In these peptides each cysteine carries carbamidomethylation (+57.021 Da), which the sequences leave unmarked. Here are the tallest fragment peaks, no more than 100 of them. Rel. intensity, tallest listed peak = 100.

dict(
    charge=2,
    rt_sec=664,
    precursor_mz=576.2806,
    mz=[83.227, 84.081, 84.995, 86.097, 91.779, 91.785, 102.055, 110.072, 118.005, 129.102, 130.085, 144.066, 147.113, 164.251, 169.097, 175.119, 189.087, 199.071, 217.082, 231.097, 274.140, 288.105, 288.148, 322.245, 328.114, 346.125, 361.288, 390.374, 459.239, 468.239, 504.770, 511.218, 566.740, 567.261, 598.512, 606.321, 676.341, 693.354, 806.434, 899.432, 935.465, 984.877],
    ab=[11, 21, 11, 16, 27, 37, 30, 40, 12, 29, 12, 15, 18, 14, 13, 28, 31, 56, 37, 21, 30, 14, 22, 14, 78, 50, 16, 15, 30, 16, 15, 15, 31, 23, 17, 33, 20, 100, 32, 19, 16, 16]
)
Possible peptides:
1) DTEISSTRDK, 0.99
Calculated mass: 1150.5466 Da; Error: +0.0 ppm; Share of listed intensity explained: 55%; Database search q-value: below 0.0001; From protein: Sarcolemmal membrane-associated protein (Slmap, Q3URD3); Protein positions: 584-593; Species: Mus musculus; Residues whose order the peaks leave open: D1-T2, S6-D9
Fragment assignments:
147.113: y1
606.321: y5
693.354: y6
806.434: y7
468.239: y8^2
217.082: b2
346.125: b3
129.102: y1-18
130.085: y1-17
459.239: y8-18^2
199.071: b2-18
328.114: b3-18
189.087: a2
231.097: internal-TE
84.081: immonium K-17
86.097: immonium L/I
102.055: immonium E

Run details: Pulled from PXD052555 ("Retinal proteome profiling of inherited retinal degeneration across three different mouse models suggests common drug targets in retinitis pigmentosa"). organism=Mus musculus. Conditions of this sample: material: retina; genotype: wild type; health: healthy; time: postnatal day 38; setting: dark rearing to postnatal day 28, then cyclic light rearing for 9 days; sex: female. The protease here was trypsin. Spectra from Q Exactive, fragmentation method HCD.